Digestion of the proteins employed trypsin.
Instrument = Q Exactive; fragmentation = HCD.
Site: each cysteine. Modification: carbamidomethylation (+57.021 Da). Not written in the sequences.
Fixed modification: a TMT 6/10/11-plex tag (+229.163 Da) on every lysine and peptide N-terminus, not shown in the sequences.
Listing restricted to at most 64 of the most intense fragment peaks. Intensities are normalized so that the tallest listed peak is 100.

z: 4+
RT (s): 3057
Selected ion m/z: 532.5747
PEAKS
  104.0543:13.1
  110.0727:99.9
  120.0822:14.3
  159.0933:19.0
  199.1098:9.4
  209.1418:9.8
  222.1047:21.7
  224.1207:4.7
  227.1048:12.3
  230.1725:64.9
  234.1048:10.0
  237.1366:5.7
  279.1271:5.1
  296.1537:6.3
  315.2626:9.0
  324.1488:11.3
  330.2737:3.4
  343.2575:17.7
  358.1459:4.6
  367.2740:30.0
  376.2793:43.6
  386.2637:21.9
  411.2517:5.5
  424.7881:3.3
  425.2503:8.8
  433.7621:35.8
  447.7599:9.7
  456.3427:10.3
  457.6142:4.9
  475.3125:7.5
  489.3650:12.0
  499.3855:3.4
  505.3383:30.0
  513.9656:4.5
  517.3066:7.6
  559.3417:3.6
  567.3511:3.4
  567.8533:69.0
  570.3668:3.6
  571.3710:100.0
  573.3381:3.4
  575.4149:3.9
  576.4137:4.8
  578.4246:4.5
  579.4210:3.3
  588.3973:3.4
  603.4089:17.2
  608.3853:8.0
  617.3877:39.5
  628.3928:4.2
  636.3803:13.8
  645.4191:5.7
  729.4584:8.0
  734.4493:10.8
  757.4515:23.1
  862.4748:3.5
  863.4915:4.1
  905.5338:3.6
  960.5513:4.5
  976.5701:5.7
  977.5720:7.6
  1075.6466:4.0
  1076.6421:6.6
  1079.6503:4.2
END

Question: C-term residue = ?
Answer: Lysine, i.e. K.

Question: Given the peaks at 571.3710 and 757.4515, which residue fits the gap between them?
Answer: Gap: 186.0805 | Match: tryptophan (W) | Residue mass: 186.0793

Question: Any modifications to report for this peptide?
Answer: Nope.

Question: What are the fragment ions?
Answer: 376.2793 y1 +K, 367.2740 y2²⁺ +K, 424.7881 y3²⁺ +D, 475.3125 y4²⁺ +T, 567.8533 y6²⁺ +AN, 617.3877 y7²⁺ +V, 457.6142 y8³⁺ +H, 343.2575 b1 +I, 456.3427 b2 +L, 571.3710 b3 +D, 757.4515 b4 +W, 447.7599 b5²⁺ +H, 559.3417 y6-NH3²⁺, 608.3853 y7-H2O²⁺, 315.2626 a1, 729.4584 a4, 209.1418 internal HV-CO, 237.1366 internal HV, 296.1537 internal WH-CO, 324.1488 internal WH, 110.0727 immonium H, 159.0933 immonium W, 230.1725 tag ion

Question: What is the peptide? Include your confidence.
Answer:
- ILDWHVANTDKK, 99%

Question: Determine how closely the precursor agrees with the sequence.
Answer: The m/z calculates to 532.5687, so the error is +11.3 ppm.

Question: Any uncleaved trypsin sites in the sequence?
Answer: 1: after K11.